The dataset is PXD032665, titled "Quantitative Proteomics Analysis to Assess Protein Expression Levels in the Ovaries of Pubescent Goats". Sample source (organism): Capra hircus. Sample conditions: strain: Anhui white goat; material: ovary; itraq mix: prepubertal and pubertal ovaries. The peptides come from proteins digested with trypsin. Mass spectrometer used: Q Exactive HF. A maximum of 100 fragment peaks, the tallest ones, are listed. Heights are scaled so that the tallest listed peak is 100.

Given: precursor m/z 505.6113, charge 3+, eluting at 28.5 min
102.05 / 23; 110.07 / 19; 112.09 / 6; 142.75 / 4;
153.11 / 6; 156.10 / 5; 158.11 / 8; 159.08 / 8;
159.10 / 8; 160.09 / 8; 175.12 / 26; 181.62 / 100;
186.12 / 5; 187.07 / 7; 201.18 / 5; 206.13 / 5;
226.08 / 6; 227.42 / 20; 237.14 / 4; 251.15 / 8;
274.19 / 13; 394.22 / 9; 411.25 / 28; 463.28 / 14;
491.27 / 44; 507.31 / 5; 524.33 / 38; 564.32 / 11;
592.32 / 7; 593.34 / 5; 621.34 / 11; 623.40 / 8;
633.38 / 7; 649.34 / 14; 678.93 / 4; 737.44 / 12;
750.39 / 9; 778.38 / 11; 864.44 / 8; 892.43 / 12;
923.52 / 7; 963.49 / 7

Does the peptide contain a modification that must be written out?
Yes; an iTRAQ 8-plex tag on the N-terminus and carbamidomethylation on E1.

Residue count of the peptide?
A total of 10 residues.

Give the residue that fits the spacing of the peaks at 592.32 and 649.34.
A gap of 57.02 fits glycine (G), residue mass 57.02.

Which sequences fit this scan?
(itraq8)-E(cam)TGENVLHVR - probable, 90%

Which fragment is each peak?
175.12 [y1 +R], 274.19 [y2 +V], 411.25 [y3 +H], 206.13 [y3++], 524.33 [y4 +L], 623.40 [y5 +V], 737.44 [y6 +N], 923.52 [y8 +GE], 491.27 [b1 +(itraq8)-E(cam)], 592.32 [b2 +T], 649.34 [b3 +G], 778.38 [b4 +E], 892.43 [b5 +N], 394.22 [y3-NH3], 507.31 [y4-NH3], 463.28 [a1], 564.32 [a2], 621.34 [a3], 750.39 [a4], 864.44 [a5], 159.08 [int TG], 187.07 [int GE], 251.15 [int LH], 102.05 [immonium E], 110.07 [immonium H], 112.09 [immonium R-NH3]

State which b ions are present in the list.
b1, b2, b3, b4 and b5.

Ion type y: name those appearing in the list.
y1, y2, y3, y4, y5, y6 and y8.